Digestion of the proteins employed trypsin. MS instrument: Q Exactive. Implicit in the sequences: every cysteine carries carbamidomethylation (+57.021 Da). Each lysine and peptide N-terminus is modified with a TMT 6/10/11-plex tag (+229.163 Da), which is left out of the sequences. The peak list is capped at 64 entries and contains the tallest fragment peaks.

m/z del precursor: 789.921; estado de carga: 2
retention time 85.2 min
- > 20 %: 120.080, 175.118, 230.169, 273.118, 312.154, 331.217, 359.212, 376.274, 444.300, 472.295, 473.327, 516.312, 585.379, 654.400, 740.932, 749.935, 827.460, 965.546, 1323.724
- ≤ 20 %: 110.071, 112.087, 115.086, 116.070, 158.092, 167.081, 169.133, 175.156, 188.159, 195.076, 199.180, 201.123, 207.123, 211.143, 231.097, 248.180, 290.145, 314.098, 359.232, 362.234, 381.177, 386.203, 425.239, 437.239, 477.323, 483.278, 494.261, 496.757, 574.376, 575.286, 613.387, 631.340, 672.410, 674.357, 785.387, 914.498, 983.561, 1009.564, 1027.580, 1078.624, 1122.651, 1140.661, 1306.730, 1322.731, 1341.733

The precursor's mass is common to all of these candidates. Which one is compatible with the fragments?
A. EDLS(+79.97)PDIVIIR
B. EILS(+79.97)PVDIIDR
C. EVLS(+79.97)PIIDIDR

B, which is EILS(+79.97)PVDIIDR. How many b and y ions match? 3 for A, 8 for B and 4 for C.

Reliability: 99%
Annotated peaks:
ion	m/z
y_1	175.118
y_2	290.145
y_4	516.312
y_5	631.340
y_7	827.460
b_1	359.212
b_2	472.295
b_3	585.379
y_1-NH3	158.092
y_2-NH3	273.118
y_3-NH3	386.203
y_9-H3PO4	1009.564
y_10-H3PO4	1122.651
b_4-H3PO4	654.400
b_7-H3PO4	965.546
b_8-H3PO4	1078.624
b_10-H3PO4	1306.730
a_1	331.217
a_2	444.300
prec-H3PO4++	740.932
int. PVD	312.154
int. PVDI	425.239
immonium R-NH3	112.087
intact tag	230.169